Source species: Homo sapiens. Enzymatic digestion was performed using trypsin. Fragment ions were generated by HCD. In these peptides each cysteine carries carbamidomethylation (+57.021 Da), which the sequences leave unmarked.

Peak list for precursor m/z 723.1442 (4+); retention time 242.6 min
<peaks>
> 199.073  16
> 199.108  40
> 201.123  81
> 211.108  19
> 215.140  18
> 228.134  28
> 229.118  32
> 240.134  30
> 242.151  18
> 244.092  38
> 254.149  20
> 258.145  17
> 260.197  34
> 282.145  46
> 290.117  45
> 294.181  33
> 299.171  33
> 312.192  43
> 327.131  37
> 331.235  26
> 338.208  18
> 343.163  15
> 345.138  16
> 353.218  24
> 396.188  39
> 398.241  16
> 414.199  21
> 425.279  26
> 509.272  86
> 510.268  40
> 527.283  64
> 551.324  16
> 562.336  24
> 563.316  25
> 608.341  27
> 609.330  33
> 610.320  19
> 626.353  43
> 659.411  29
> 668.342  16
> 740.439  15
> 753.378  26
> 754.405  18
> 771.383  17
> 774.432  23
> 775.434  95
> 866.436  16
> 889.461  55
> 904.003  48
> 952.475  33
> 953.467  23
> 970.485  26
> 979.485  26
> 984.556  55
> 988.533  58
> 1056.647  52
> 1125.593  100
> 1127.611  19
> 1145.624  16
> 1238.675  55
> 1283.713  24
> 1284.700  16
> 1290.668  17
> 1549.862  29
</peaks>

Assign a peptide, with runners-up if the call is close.
EVANLVQDTLGSLPTILHVDDSLQAIK (secure)

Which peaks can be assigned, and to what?
1125.593 y10, 775.434 y14++, 509.272 b5-H2O, 201.123 a2, 527.283 b5, 988.533 y9, 1238.675 y11, 889.461 y8, 904.003 y17++, 282.145 b3-H2O, 312.192 int LPT, 626.353 b6, 199.108 int PT, 396.188 b4-H2O, 244.092 int QD, 327.131 int QDT-H2O, 260.197 y2, 609.330 b6-NH3, 952.475 b9-H2O, 299.171 int ANL, 294.181 int LPT-H2O, 229.118 b2, 240.134 int LGS-H2O, 659.411 y6, 1549.862 y14, 228.134 int NL, 608.341 b6-H2O, 425.279 int LPTI, 331.235 y3, 970.485 b9, 562.336 int PTILH, 774.432 y7, 953.467 b9-NH3, 414.199 b4, 211.108 b2-H2O, 754.405 b7, 242.151 int LQ, 215.140 int TL, 258.145 int LGS, 345.138 int QDT, 398.241 int VANL, 343.163 int VQD

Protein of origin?
Dedicator of cytokinesis protein 4 (DOCK4, Q8N1I0), residues 782 to 808.